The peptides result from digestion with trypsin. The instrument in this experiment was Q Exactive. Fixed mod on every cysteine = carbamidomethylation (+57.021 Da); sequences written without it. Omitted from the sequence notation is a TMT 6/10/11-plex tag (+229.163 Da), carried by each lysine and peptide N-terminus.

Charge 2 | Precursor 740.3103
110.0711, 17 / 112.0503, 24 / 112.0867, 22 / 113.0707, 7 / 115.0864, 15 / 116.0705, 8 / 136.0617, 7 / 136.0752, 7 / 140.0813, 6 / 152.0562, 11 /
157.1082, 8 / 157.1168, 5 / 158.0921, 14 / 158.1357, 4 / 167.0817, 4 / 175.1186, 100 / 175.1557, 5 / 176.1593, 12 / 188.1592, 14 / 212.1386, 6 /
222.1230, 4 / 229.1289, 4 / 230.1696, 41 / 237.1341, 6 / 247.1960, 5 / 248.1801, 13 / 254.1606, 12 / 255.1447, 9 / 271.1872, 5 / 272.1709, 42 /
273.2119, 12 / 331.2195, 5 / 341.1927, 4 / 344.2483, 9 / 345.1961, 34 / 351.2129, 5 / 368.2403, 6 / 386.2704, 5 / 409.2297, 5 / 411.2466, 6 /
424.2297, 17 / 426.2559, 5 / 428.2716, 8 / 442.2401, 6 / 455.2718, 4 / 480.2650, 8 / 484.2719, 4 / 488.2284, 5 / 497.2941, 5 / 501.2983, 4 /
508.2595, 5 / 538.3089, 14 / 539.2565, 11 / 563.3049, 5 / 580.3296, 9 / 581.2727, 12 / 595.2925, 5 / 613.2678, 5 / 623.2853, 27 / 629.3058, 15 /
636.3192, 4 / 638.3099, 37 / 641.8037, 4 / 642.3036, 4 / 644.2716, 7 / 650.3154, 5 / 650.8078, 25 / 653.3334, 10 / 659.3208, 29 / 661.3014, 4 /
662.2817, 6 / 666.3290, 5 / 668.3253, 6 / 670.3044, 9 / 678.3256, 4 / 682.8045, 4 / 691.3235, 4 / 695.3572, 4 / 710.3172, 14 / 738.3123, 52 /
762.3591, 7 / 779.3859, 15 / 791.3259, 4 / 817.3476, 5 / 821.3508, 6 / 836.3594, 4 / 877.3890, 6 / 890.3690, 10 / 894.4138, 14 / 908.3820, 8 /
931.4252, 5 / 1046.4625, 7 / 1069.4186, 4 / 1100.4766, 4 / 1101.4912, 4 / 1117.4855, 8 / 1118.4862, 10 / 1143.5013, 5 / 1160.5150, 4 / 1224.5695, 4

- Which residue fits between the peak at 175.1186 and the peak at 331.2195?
  Spacing 156.1009 -> arginine (R), residue mass 156.1011.

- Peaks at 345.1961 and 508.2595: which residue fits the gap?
  Peak-to-peak difference 163.0634; matches tyrosine (Y), residue mass 163.0633.

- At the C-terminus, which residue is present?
  That is arginine (R).

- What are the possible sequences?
  DYDDM[+15.9949]S[+79.9663]PRR [0.99]

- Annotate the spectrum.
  {"175.1186": "y1", "738.3123": "b4", "230.1696": "intact tag", "345.1961": "b1", "623.2853": "b3", "112.0867": "imm R-NH3", "158.0921": "y1-NH3", "710.3172": "a4", "428.2716": "y3", "157.1082": "y1-H2O", "480.2650": "a2", "136.0752": "imm Y", "821.3508": "b5-CH4SO", "411.2466": "y3-NH3", "508.2595": "b2", "331.2195": "y2", "595.2925": "a3", "497.2941": "y4-H3PO4", "691.3235": "p-H3PO4^2+"}

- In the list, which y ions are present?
  y1, y2 and y3.

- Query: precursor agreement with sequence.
  By calculation the m/z is 740.3105, which means an error of -0.2 ppm.

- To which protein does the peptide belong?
  Heterogeneous nuclear ribonucleoprotein K (HNRNPK, P61978), residues 279 to 287.